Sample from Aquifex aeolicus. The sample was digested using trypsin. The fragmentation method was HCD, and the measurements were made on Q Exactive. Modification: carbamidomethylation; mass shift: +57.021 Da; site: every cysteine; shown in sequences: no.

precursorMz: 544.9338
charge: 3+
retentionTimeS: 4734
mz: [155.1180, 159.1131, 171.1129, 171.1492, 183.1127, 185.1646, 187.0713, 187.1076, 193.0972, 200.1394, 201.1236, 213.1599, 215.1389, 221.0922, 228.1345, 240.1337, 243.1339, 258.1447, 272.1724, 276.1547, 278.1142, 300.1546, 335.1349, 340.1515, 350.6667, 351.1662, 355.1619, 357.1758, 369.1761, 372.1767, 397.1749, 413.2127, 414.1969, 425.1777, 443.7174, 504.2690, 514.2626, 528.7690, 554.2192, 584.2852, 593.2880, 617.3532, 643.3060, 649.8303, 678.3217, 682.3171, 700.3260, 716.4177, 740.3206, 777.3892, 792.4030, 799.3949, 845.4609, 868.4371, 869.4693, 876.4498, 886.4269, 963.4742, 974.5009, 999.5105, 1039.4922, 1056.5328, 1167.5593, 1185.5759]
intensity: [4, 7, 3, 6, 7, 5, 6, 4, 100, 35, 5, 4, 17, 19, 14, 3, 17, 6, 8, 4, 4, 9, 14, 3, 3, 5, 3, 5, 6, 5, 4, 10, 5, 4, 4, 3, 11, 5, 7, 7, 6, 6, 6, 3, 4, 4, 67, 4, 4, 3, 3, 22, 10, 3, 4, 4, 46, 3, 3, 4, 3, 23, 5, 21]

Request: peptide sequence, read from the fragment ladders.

In neutral form, the 3+ precursor at m/z 544.9338 has a mass of 1631.780 Da.

y series read C-terminus first; origin at water plus a proton (19.018):
y2 276.1547: +257.1369 = a gap that could be E + K, or R + T
y3 413.2127: +137.0580 = H
y4 514.2626: +101.0499 = T
y5 643.3060: +129.0434 = E
y6 700.3260: +57.0200 = G
y7 799.3949: +99.0689 = V
y8 886.4269: +87.0320 = S
y9 999.5105: +113.0836 = L/I
y10 1056.5328: +57.0223 = G
y11 1185.5759: +129.0431 = E
Last y ion to MH+: 447.21 = a gap (residues unknown)

We read the b series from the N-terminus, starting from a proton (1.007):
b2 221.0922: +220.0849 = a gap that could be G + Y
b3 335.1349: +114.0427 = N

Joining the ladders at b 335.1349 and y 1185.5759: 113.08 = L/I

Sequence with mass gaps: [gap 220.0849]NLEGLSVGETH[gap 257.1369]. I and L are not distinguished.

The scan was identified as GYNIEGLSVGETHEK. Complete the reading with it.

GY weighs 220.085, for the gap of 220.0849.
EK weighs 257.138, for the gap of 257.1369.
The whole peptide comes to 1631.779 Da, against 1631.780 measured.

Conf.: confident, 99%
Interpreted peaks: y2 at 276.1547 | y3 at 413.2127 | y4 at 514.2626 | y5 at 643.3060 | y6 at 700.3260 | y6^2 at 350.6667 | y7 at 799.3949 | y8 at 886.4269 | y8^2 at 443.7174 | y9 at 999.5105 | y10 at 1056.5328 | y10^2 at 528.7690 | y11 at 1185.5759 | y11^2 at 593.2880 | y12^2 at 649.8303 | b2 at 221.0922 | b3 at 335.1349 | y2-18 at 258.1447 | y6-18 at 682.3171 | y11-18 at 1167.5593 | y11-18^2 at 584.2852 | a2 at 193.0972 | int. SV-28 at 159.1131 | int. GL at 171.1129 | int. LS-18 at 183.1127 | int. EG at 187.0713 | int. SV at 187.1076 | int. NI-28 at 200.1394 | int. LS at 201.1236 | int. IE-28 at 215.1389 | int. NI at 228.1345 | int. IE at 243.1339 | int. YN at 278.1142 | int. IEG at 300.1546 | int. NIE at 357.1758 | int. NIEG at 414.1969 | int. GETH at 425.1777